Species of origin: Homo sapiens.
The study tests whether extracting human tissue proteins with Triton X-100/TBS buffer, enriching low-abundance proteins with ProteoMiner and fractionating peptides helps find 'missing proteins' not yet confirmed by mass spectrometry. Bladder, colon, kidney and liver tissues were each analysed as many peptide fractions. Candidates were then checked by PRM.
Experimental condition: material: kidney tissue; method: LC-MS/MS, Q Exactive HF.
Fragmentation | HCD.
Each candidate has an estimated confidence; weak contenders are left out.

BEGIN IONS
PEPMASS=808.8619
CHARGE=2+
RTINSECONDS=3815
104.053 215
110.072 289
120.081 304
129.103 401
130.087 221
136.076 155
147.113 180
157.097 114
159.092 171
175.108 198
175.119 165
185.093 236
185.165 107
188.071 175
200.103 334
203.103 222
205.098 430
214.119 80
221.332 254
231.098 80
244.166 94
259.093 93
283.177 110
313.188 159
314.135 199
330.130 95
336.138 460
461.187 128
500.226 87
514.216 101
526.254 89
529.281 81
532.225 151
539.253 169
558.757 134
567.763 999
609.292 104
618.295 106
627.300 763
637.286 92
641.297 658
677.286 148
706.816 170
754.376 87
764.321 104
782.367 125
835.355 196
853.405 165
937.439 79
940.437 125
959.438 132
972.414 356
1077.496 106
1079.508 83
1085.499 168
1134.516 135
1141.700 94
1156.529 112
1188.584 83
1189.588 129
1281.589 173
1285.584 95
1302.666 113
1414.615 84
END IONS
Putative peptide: TTEEALHASHGFMW [0.99]
Chemical formula: C72H101N19O22S
Monoisotopic mass: 1615.7089 Da
Precursor mass error: +0.2 ppm
Protein match: NADH dehydrogenase [ubiquinone] 1 alpha subcomplex subunit 13 (NDUFA13, Q9P0J0)
Position in protein: 129-142
Observed mass: 1615.709 Da
Interpreted peaks: 205.10 [y1] | 336.14 [y2] | 677.29 [y5] | 764.32 [y6] | 835.36 [y7] | 972.41 [y8] | 1085.50 [y9] | 1156.53 [y10] | 1285.58 [y11] | 1414.62 [y12] | 203.10 [b2] | 461.19 [b4] | 532.23 [b5] | 782.37 [b7] | 853.41 [b8] | 940.44 [b9] | 1077.50 [b10] | 539.25 [b10²⁺] | 1134.52 [b11] | 567.76 [b11²⁺] | 1281.59 [b12] | 641.30 [b12²⁺] | 706.82 [b13²⁺] | 185.09 [b2-H2O] | 314.14 [b3-H2O] | 514.22 [b5-H2O] | 627.30 [b6-H2O] | 558.76 [b11-H2O²⁺] | 175.11 [a2] | 754.38 [a7] | 231.10 [TE internal] | 259.09 [EE internal] | 330.13 [EEA internal] | 104.05 [imm. M] | 110.07 [imm. H] | 120.08 [imm. F] | 159.09 [imm. W]